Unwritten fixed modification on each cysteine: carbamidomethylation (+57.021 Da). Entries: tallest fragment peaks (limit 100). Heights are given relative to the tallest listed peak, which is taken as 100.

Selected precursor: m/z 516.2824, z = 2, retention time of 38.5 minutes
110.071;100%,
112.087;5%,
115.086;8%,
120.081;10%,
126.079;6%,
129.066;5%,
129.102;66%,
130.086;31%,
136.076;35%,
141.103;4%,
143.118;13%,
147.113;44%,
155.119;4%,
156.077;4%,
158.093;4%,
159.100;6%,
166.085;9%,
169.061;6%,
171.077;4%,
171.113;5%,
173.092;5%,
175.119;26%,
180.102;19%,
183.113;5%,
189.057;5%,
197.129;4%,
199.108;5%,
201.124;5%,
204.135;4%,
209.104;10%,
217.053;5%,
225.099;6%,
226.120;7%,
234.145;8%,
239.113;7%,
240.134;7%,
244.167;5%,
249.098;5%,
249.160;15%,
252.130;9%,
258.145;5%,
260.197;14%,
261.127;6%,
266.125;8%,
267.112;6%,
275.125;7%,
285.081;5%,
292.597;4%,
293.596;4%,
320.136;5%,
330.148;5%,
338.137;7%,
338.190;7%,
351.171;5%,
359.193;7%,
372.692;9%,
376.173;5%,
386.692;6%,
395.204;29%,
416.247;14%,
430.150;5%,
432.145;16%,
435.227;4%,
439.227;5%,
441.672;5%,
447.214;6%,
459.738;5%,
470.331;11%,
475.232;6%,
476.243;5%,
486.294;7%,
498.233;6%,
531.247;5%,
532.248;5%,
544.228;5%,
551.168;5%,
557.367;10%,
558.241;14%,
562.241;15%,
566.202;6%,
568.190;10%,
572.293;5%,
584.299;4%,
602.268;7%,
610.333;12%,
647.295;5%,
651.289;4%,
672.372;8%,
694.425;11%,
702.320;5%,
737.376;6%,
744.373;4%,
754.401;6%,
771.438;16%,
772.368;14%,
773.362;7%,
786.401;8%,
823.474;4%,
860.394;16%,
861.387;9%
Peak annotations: 147.113: y1 +K, 260.197: y2 +L, 470.331: y4 +PL, 557.367: y5 +S, 694.425: y6 +H, 416.247: y7^2+ +H, 562.241: b5, 330.148: b6^2+ +P, 772.368: b7 +L, 386.692: b7^2+, 129.102: y1-H2O, 130.086: y1-NH3, 320.136: b3-H2O, 544.228: b5-H2O, 173.092: a2, 110.071: imm. H
Top hit: AEHHSPLLK
Match confidence: confident, 99%
Could also be: nothing close
Mods: none | Error: -5.6 ppm | Precursor neutral mass: 1030.550 Da | Order not shown by the fragments: A1-E2

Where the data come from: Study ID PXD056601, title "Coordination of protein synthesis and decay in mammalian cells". Sample origin: Mus musculus. The peptides result from digestion with trypsin. Mass spectrometer: Orbitrap Exploris 480. Fragmentation method: HCD.